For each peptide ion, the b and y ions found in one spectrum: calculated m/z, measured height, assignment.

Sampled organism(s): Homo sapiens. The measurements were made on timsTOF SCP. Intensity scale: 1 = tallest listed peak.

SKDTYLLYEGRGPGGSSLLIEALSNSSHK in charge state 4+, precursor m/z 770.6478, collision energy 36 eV
<pre>
330.16,0.61 = y_6 2+
422.22,0.28 = y_8 2+
595.27,0.05 = b_5
659.31,0.55 = y_6
771.91,0.75 = y_15 2+
772.39,1.00 = y_7
843.43,0.48 = y_8
884.93,0.52 = b_17 2+
972.47,0.45 = y_9
984.50,0.43 = b_8
998.01,0.52 = b_19 2+
1130.07,0.36 = y_22 2+
</pre>

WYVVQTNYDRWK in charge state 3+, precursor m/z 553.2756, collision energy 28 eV
<pre>
441.22,1.00 = y_6 2+
449.22,0.76 = b_3
489.29,0.61 = y_3
555.77,0.83 = y_8 2+
604.32,0.90 = y_4
605.30,0.69 = y_9 2+
654.84,0.35 = y_10 2+
663.32,0.31 = b_10 2+
736.37,0.74 = y_11 2+
767.38,0.23 = y_5
777.39,0.43 = b_6
881.43,0.52 = y_6
982.47,0.66 = y_7
1110.53,0.16 = y_8
</pre>

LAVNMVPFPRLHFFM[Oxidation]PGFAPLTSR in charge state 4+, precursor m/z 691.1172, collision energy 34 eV
<pre>
287.17,1.00 = y_5 2+
363.20,0.52 = y_3
473.26,0.85 = y_9 2+
476.28,0.65 = y_4
529.28,0.18 = b_5
563.32,0.72 = b_10 2+
573.34,0.59 = y_5
628.35,0.72 = b_6
644.37,0.69 = y_6
791.44,0.07 = y_7
848.46,0.63 = y_8
945.50,0.60 = y_16 2+
945.52,0.47 = y_9
1019.03,0.79 = y_17 2+
1059.54,0.06 = b_18 2+
1067.56,0.61 = y_18 2+
1117.09,0.45 = y_19 2+
</pre>

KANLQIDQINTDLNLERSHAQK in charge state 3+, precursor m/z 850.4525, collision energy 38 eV
<pre>
275.17,0.54 = y_2
346.21,0.63 = y_3
363.70,0.81 = y_6 2+
427.27,0.48 = b_4
483.27,0.49 = y_4
512.79,1.00 = b_9 2+
555.32,0.76 = b_5
570.30,0.33 = y_5
620.34,0.58 = b_11 2+
668.41,0.34 = b_6
677.85,0.65 = b_12 2+
883.96,0.86 = y_15 2+
998.02,0.42 = y_17 2+
1118.59,0.74 = y_19 2+
1211.13,0.35 = y_21 2+
</pre>